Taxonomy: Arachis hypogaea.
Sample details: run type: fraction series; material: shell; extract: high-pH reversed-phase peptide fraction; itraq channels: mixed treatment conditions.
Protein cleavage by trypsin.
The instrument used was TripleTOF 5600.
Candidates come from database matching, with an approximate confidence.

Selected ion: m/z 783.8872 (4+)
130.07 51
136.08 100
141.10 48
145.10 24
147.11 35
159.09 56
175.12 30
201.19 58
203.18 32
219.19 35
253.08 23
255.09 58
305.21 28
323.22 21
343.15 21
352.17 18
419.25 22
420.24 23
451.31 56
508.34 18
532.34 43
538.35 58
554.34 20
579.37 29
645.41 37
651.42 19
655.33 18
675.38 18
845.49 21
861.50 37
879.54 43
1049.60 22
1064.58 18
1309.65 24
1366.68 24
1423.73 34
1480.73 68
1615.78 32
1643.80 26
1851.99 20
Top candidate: [+304.2054]-RAETVFEGDGGGYYAWSSPM[+15.9949]LSK[+304.2054]
Confidence: fairly high, 90%
Formula: C126[13C]14H210N34[15N]2O43S; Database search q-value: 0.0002; Protein: Cupin type-1 domain-containing protein (Ahy_A03g010686, A0A445DN63); Protein positions: 68-90; Measured neutral mass: 3131.520 Da
Explained peaks: b12+ = 1480.73 | y2+ = 538.35 | imm W = 159.09 | y1+ = 451.31 | b2+ = 532.34 | b5+ = 861.50 | b11+ = 1423.73 | a13+ = 1615.78 | b13+ = 1643.80 | b9+ = 1309.65 | b10+ = 1366.68 | y3+ = 651.42 | b9++ = 655.33